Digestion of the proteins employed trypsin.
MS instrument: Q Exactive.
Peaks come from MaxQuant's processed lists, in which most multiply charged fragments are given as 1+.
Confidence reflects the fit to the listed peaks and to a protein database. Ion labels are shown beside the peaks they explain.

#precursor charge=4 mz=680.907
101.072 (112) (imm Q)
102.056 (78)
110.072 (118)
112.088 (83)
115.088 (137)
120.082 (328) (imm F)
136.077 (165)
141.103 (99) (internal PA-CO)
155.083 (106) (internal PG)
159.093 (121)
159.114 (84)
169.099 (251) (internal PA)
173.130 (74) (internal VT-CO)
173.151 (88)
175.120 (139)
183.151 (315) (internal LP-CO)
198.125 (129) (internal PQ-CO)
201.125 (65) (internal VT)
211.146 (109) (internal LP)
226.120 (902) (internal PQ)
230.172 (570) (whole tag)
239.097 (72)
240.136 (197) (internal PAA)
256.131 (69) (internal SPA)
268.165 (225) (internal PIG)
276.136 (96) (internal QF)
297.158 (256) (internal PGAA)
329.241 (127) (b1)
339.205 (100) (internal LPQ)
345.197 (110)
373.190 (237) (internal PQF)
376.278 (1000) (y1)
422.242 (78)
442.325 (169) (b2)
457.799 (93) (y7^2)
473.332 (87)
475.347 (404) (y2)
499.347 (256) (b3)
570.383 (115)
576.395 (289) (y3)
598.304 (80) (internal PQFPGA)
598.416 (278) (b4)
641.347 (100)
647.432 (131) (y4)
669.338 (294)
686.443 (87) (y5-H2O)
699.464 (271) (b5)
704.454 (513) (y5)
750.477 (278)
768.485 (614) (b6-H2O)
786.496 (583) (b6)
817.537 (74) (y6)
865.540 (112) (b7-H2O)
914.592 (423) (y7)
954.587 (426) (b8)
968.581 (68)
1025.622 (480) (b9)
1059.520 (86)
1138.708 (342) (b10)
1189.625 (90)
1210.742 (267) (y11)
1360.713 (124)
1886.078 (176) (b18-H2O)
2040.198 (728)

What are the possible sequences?
[TMT6plex]-VLGVTSPAALPQFPGAAPIGATVK[TMT6plex] 0.99

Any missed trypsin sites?
No site was missed.

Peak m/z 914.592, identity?
For m/z 914.592, the assignment is y7: the last 7 residues (PIGATVK), charge 1+.